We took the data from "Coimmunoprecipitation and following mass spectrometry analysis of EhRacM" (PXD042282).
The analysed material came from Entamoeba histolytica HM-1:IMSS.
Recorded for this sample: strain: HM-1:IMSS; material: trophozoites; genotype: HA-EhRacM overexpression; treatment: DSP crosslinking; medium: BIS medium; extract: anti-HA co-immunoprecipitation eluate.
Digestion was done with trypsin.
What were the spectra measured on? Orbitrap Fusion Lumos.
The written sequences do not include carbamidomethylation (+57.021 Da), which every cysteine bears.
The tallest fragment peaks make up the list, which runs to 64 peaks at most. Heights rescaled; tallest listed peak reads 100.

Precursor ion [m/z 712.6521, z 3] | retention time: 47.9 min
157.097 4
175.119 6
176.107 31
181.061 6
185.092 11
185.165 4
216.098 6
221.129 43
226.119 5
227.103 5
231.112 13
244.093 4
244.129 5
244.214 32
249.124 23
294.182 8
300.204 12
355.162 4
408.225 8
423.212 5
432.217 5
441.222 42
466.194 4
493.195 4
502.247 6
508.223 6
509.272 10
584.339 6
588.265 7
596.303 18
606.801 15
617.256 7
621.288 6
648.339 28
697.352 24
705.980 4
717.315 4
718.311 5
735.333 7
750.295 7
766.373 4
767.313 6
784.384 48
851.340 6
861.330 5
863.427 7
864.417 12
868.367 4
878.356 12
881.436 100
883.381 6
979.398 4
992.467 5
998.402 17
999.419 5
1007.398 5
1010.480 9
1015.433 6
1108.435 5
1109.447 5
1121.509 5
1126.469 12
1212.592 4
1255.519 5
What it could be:
#1 FTEDKFDDQEPSTSTNFK, probability 0.99
Mods: none | Formula: C93H134N22O36 | Precursor mass error: +0.6 ppm | Share of listed intensity explained: 65% | Protein: Rab family GTPase (EHI_117890, C4LYX3) | Residues: 31-48 | Neutral mass: 2134.934 Da | Residues whose order the peaks leave open: F1-T2, E3-D4, F6-D7, F17-K18
Peak annotations: 157.097 is int. PS-CO | 185.092 is int. PS | 216.098 is int. TN | 221.129 is a2 | 227.103 is int. EP | 231.112 is b2-H2O | 244.093 is int. DQ | 244.129 is int. DK | 249.124 is b2 | 294.182 is y2 | 355.162 is int. QEP | 408.225 is y3 | 432.217 is y8-H2O²⁺ | 441.222 is y8²⁺ | 493.195 is b4 | 509.272 is y4 | 588.265 is int. PSTSTN | 596.303 is y5 | 621.288 is b5 | 697.352 is y6 | 766.373 is y7-H2O | 784.384 is y7 | 863.427 is y8-H2O | 864.417 is y8-NH3 | 881.436 is y8 | 883.381 is b7 | 992.467 is y9-H2O | 998.402 is b8 | 1010.480 is y9 | 1109.447 is b9-NH3 | 1121.509 is y10-NH3 | 1126.469 is b9 | 1255.519 is b10